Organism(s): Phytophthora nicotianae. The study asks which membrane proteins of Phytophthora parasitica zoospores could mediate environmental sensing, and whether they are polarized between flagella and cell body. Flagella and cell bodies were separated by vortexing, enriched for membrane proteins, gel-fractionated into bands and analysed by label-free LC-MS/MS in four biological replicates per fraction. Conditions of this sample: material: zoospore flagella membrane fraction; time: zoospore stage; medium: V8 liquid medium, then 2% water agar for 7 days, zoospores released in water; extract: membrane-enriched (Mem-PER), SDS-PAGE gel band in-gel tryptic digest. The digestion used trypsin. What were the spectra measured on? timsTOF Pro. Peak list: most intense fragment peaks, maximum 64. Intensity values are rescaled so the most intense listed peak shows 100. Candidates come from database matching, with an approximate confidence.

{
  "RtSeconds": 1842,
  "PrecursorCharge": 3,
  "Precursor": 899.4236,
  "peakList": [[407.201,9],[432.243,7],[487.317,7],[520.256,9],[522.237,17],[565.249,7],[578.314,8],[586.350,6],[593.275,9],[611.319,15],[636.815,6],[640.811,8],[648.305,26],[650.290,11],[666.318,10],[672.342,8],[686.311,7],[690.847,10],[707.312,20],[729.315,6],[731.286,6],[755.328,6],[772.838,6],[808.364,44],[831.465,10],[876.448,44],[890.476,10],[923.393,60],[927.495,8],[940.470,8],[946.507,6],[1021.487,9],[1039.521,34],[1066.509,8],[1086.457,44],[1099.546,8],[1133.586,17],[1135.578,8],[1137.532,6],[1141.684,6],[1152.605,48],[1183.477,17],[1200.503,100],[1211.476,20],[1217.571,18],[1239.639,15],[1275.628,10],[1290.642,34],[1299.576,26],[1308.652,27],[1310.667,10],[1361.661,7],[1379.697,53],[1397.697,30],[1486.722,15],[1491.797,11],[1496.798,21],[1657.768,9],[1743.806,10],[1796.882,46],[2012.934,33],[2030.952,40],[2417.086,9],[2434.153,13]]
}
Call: VYGSGTTPLYLSSAVNYDTNANSC(pam)K, medium
Assignments:
1200.503 y10
923.393 y8
1379.697 b14-H2O
1152.605 b11
1086.457 y9
876.448 b9
808.364 y7
2030.952 y18
1039.521 b10
2012.934 y18-H2O
1397.697 b14
1308.652 b13-H2O
1299.576 y11
648.305 b7-H2O
1496.798 b15
707.312 y6
1217.571 y23++
1183.477 y10-NH3
522.237 y4
1239.639 b12
2434.153 y23
650.290 y11++
666.318 b7
593.275 y5
407.201 b4
1657.768 y15
1021.487 b10-H2O
2417.086 y23-NH3
1066.509 y19++
772.838 y14++
729.315 y13++